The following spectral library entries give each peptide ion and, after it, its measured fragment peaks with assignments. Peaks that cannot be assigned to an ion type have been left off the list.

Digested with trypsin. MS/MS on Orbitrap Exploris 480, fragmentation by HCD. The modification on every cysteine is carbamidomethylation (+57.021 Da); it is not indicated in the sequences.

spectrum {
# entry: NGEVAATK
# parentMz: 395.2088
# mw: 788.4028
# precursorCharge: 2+
#Mass | Abundance | assignment
230.150 | 10 | y2-H2O
242.150 | 4 | internal-VAA
244.130 | 4 | internal-AAT
245.156 | 4 | y5++
248.161 | 43 | y2
283.104 | 4 | b3-H2O
284.088 | 14 | b3-NH3
286.140 | 5 | internal-GEV
301.115 | 22 | b3
301.188 | 6 | y3-H2O
319.198 | 46 | y3
329.183 | 3 | y7-H2O++
343.198 | 5 | internal-VAAT
357.178 | 18 | internal-GEVA
372.225 | 7 | y4-H2O
386.204 | 5 | prec-H2O++
390.235 | 100 | y4
471.293 | 5 | y5-H2O
489.304 | 98 | y5
524.244 | 4 | b6-H2O
600.336 | 13 | y6-H2O
618.346 | 25 | y6
657.357 | 6 | y7-H2O
675.367 | 55 | y7
}
Reliability: 99%

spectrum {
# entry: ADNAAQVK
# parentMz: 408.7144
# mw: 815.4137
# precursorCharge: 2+
#Mass | Abundance | assignment
200.103 | 16 | internal-AQ
230.078 | 18 | internal-DN
246.182 | 32 | y2
257.125 | 10 | internal-NAA
271.140 | 13 | internal-AAQ
283.104 | 6 | b3-H2O
284.089 | 5 | b3-NH3
299.172 | 5 | internal-AQV
301.115 | 25 | b3
315.683 | 4 | y6++
344.157 | 5 | a4
355.125 | 9 | b4-NH3
356.230 | 13 | y3-H2O
357.214 | 18 | y3-NH3
370.209 | 4 | internal-AAQV
372.152 | 10 | b4
374.241 | 19 | y3
385.184 | 13 | internal-NAAQ
445.278 | 75 | y4
516.315 | 59 | y5
613.331 | 25 | y6-NH3
630.358 | 100 | y6
728.357 | 27 | y7-NH3
745.385 | 42 | y7
}
Reliability: 99%

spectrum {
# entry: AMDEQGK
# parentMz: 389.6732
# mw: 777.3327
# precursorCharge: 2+
#Mass | Abundance | assignment
203.085 | 8 | b2
204.134 | 13 | y2
217.082 | 3 | internal-DE-CO
245.077 | 5 | internal-DE
247.075 | 3 | internal-MD
314.183 | 6 | y3-H2O
315.167 | 11 | y3-NH3
318.112 | 2 | b3
332.193 | 11 | y3
354.156 | 5 | y6++
373.136 | 3 | internal-DEQ
376.118 | 1 | internal-MDE
430.158 | 3 | internal-DEQG
443.226 | 7 | y4-H2O
461.236 | 12 | y4
558.253 | 3 | y5-H2O
559.235 | 5 | y5-NH3
576.262 | 100 | y5
689.293 | 1 | y6-H2O
707.303 | 24 | y6
}
Reliability: 99%

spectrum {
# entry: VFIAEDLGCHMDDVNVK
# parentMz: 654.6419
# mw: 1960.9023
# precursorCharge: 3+
#Mass | Abundance | assignment
219.150 | 100 | a2
246.182 | 11 | y2
247.145 | 61 | b2
343.198 | 65 | y3-NH3
360.226 | 14 | b3
429.199 | 9 | internal-IAED
459.293 | 14 | y4
574.321 | 8 | y5
587.753 | 12 | y10++
644.295 | 34 | y11++
689.346 | 10 | y6
701.810 | 18 | y12++
757.325 | 11 | y13-H2O++
766.331 | 15 | y13++
766.832 | 16 | y13++ M+1
801.848 | 95 | b14++
820.387 | 11 | y7
858.390 | 58 | y15++
931.926 | 18 | y16++
957.449 | 16 | y8
1174.501 | 15 | y10
}
Reliability: 99%

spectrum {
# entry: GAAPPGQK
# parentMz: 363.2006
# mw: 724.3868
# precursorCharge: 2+
#Mass | Abundance | assignment
200.103 | 12 | b3
215.127 | 2 | y4++
240.135 | 2 | internal-AAP
252.135 | 2 | internal-PPG
257.161 | 2 | y2-H2O
258.145 | 3 | y2-NH3
263.653 | 50 | y5++
266.150 | 5 | internal-APP
275.172 | 2 | y2
283.141 | 8 | internal-PGQ
297.156 | 2 | b4
299.172 | 7 | y6++
315.167 | 2 | y3-NH3
332.194 | 8 | y3
354.196 | 2 | prec-H2O++
380.194 | 6 | internal-PPGQ
411.236 | 3 | y4-H2O
412.220 | 2 | y4-NH3
429.246 | 64 | y4
451.230 | 2 | b6
509.269 | 1 | y5-NH3
526.299 | 100 | y5
597.336 | 26 | y6
}
Reliability: 99%

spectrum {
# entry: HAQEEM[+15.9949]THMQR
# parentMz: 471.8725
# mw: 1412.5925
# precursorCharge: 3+
#Mass | Abundance | assignment
209.104 | 36 | b2
286.143 | 17 | y4++
303.178 | 12 | y2
319.152 | 9 | b3-H2O
336.667 | 7 | y5++
337.163 | 10 | b3
434.219 | 37 | y3
450.540 | 100 | prec-CH4SO+++
458.189 | 9 | internal-AQEE
465.700 | 4 | y7-H2O++
465.868 | 11 | prec-H2O+++
466.205 | 17 | b4
507.229 | 4 | y8-CH4SO++
539.228 | 4 | y8++
571.278 | 34 | y4
594.252 | 13 | y9-H2O++
594.745 | 12 | y9-NH3++
595.248 | 26 | b5
603.256 | 11 | y9++
606.775 | 12 | y10-CH4SO++
620.249 | 5 | b10++
638.774 | 22 | y10++
672.324 | 20 | y5
755.361 | 8 | y6-CH4SO
819.362 | 5 | y6
884.404 | 5 | y7-CH4SO
948.403 | 4 | y7
1013.446 | 8 | y8-CH4SO
1077.445 | 5 | y8
}
Reliability: 99%